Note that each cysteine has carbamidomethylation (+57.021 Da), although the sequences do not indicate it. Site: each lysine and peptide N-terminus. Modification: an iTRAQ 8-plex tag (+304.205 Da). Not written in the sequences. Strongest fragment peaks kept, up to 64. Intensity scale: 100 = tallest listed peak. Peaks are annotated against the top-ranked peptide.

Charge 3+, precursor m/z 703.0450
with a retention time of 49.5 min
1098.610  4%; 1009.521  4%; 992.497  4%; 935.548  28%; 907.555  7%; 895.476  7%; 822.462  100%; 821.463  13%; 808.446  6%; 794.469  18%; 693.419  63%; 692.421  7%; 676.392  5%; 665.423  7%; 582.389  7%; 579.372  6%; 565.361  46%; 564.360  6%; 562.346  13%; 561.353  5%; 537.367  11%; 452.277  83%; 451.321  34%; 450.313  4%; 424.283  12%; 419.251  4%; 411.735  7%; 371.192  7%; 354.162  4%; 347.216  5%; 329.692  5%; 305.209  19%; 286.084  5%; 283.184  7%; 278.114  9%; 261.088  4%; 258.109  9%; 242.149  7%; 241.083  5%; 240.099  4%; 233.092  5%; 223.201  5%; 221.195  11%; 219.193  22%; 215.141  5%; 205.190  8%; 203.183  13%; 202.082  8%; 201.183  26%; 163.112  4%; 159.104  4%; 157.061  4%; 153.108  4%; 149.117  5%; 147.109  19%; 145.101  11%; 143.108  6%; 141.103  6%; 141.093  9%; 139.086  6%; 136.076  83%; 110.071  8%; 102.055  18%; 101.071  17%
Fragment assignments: 451.321: y1; 579.372: y2; 347.216: y3^2+; 808.446: y4; 895.476: y5; 1009.521: y6; 452.277: b1; 565.361: b2; 693.419: b3; 822.462: b4; 935.548: b5; 1098.610: b6; 562.346: y2-17; 992.497: y6-17; 676.392: b3-17; 424.283: a1; 537.367: a2; 665.423: a3; 794.469: a4; 907.555: a5; 202.082: int. NS; 240.099: int. QE-18; 242.149: int. LQ; 258.109: int. QE; 278.114: int. YN; 371.192: int. LQE; 101.071: imm(Q); 102.055: imm(E); 136.076: imm(Y)
Candidates, best first:
  FLQEIYNSN(deam)NQK	70%
  FLQEIYNSNN(deam)QK	30%
Precursor neutral mass: 2106.113 Da

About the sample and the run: Taxonomy: Capra hircus. Sample conditions: strain: Anhui white goat; material: ovary; itraq mix: prepubertal and pubertal ovaries. Digestion of the proteins employed trypsin. The mass spectrometer used for acquisition was Q Exactive HF.